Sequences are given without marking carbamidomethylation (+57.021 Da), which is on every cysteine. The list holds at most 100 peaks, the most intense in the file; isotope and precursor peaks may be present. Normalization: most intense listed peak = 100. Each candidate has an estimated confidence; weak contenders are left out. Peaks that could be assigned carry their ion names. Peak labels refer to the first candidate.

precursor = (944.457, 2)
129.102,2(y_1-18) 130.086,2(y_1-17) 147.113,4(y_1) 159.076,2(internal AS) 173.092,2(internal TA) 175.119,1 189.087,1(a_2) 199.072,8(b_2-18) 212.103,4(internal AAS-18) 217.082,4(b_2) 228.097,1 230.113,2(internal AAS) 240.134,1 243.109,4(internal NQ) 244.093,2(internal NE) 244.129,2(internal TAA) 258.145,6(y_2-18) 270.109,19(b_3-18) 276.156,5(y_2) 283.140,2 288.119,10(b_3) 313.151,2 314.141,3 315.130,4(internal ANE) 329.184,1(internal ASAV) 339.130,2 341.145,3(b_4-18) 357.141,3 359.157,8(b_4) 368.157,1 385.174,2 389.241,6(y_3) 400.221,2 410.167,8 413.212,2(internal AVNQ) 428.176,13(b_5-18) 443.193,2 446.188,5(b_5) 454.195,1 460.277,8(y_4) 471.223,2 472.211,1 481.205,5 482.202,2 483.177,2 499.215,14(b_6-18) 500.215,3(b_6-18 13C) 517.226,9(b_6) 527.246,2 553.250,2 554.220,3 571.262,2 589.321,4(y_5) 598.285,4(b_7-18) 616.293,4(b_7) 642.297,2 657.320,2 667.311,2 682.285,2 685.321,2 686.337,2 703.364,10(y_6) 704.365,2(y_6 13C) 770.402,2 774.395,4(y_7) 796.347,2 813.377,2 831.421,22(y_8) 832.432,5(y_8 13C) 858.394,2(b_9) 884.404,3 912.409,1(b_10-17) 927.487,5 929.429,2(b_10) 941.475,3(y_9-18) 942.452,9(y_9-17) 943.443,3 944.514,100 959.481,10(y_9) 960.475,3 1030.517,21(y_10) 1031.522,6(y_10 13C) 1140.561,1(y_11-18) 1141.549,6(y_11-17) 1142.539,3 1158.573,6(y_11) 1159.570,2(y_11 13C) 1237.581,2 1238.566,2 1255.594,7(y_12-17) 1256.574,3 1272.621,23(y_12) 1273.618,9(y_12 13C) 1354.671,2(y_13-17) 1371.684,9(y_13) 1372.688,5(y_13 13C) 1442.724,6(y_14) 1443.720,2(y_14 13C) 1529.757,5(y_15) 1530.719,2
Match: DTAASAVNQAQGANEALEK, 99%
Modifications: none | Intensity explained: 64% | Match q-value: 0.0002 | Protein match: Methyl-accepting chemotaxis protein (VC_A0923, Q9KL26) | Species: Vibrio cholerae

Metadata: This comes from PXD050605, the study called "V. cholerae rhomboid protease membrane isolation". Source organism: Vibrio cholerae O1 biovar El Tor str. N16961. Membrane fractions of Vibrio cholerae wild type, a glpG deletion mutant and an rssP insertion mutant were compared by label-free proteomics. The aim was to find proteins that need the rhomboid proteases GlpG or RssP for membrane localization. Recorded for this sample: strain: N16961; material: membrane fraction; fraction: gel band 10. Proteins were cut into peptides with trypsin. Measured on Orbitrap Fusion Lumos.